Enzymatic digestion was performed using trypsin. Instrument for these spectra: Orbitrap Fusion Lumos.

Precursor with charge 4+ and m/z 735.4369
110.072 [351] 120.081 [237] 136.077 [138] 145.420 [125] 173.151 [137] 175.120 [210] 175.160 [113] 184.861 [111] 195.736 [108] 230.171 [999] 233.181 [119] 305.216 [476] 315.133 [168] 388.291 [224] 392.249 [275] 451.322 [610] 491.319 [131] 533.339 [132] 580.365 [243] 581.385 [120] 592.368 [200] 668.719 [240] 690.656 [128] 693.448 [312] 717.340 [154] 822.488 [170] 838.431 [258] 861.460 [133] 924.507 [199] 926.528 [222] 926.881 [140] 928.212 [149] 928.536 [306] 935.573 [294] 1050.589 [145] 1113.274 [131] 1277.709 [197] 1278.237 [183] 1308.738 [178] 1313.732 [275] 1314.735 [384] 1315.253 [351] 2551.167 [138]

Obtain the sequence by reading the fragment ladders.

Precursor m/z 735.4369 at 4+ works out to 2937.718 Da neutral mass.

y ions: C-terminus first, starting mass water plus a proton (19.018):
y1 451.322: +432.304 = K(+304.21)
y2 580.365: +129.043 = E
y3 693.448: +113.083 = L/I
y4 822.488: +129.040 = E
y5 935.573: +113.085 = L/I
y6 1050.589: +115.016 = D
Difference between MH+ and the last y ion: 1888.14 = residues left unassigned

b fragments, read from the N-terminus, starting with one proton (1.007):
b1 392.249: +391.242 = S with the terminal +304.21
b2 491.319: +99.070 = V
b3 592.368: +101.049 = T
b5 838.431: +246.063 = a mass that would fit D + M

Between the cleavages of b 838.431 and y 1050.589, by the precursor mass: 1050.71 = residues left unassigned

Sequence with mass gaps: [TMTpro]-SVT[gap 246.063][gap 1050.71]DLELEK[TMTpro]. Leu and Ile weigh the same, so both are written L.

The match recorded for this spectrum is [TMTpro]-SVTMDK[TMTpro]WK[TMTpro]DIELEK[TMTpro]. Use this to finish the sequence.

246.063: MD, 246.067 by calculation
1050.71: K[TMTpro]WK[TMTpro], 1050.684 by calculation
Its calculated mass is 2937.699 Da, and the precursor gives 2937.718.

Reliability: firm, 99%
Ion assignments: 451.322 -> y1, 580.365 -> y2, 693.448 -> y3, 822.488 -> y4, 935.573 -> y5, 1050.589 -> y6, 392.249 -> b1, 491.319 -> b2, 592.368 -> b3, 838.431 -> b5, 668.719 -> b9+++, 305.216 -> tag ion